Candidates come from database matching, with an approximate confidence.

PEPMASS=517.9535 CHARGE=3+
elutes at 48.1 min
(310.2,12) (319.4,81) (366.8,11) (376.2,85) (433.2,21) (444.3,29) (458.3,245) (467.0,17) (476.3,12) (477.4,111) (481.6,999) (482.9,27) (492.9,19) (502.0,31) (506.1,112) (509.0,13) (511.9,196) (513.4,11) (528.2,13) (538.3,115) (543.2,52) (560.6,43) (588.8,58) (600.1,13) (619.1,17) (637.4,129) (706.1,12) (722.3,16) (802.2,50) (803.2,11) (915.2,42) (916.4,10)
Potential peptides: {"[TMT6plex]-VDGVSDIC[Carbamidomethyl]TK[TMT6plex]": "99%"}
Modified residues: a TMT 6/10/11-plex tag on the N-terminus, carbamidomethylation on C8 and a TMT 6/10/11-plex tag on K10
Formula: C60[13C]8H116N14[15N]2O22S
Calculated monoisotopic mass: 1550.8380 Da
Matched intensity: 45%
Cleavages seen: 6 of 9
From protein: BOS complex subunit NOMO1 (Nomo1, Q6GQT9)
Stretches of unproven order: V1-D2, G3-S5
What each peak is: y(3)++ at 319.4, y(1) at 376.2, y(5)++ at 433.2, b(2) at 444.3, b(7)++ at 458.3, y(2) at 477.4, prec-H2O+++ at 511.9, b(8)++ at 538.3, b(9)++ at 588.8, y(3) at 637.4, b(6) at 802.2, b(6) 13C at 803.2, b(7) at 915.2, b(7) 13C at 916.4

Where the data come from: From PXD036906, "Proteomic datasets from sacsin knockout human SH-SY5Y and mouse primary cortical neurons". Sample origin: Mus musculus. Protein cleavage by trypsin. Fragmentation type: CID. Fragment tolerance: 0.5 m/z.